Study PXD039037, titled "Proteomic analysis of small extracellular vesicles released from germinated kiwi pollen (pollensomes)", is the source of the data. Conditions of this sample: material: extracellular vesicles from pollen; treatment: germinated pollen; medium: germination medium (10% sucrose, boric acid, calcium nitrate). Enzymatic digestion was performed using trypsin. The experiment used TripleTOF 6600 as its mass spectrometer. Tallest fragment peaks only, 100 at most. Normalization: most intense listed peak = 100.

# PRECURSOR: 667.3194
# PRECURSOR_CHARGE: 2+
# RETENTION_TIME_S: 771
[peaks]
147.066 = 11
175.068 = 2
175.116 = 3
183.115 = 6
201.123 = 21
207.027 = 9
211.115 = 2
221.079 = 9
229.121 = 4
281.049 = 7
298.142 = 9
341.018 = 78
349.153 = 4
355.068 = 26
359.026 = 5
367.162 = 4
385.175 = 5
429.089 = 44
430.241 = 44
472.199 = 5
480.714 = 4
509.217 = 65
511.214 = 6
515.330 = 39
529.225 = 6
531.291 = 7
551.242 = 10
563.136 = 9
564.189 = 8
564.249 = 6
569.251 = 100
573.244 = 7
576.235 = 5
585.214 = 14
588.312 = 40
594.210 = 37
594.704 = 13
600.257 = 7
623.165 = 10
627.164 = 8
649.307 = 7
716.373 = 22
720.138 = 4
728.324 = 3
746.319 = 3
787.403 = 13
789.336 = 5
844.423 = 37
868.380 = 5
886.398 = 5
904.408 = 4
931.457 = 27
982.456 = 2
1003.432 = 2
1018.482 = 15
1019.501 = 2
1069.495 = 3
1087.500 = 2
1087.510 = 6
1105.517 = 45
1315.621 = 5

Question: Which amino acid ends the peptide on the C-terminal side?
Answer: The residue is arginine (R).

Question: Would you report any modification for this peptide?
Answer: No reportable modification.

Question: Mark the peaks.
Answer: 1105.517: y(12); 430.241: y(4); 588.312: y(6); 844.423: y(9); 931.457: y(10); 716.373: y(7); 201.123: a(2); 1018.482: y(11); 787.403: y(8); 298.142: b(3)-H2O; 531.291: y(5); 600.257: b(7)-H2O; 529.225: b(6)-H2O; 1087.510: y(12)-H2O; 385.175: b(4)-H2O; 472.199: b(5)-H2O; 886.398: b(10)-H2O; 229.121: b(2); 904.408: b(10); 728.324: b(8)-H2O; 175.116: y(1); 746.319: b(8)

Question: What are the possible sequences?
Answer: EVSSSGAQGTPGTR
Certainty: 99%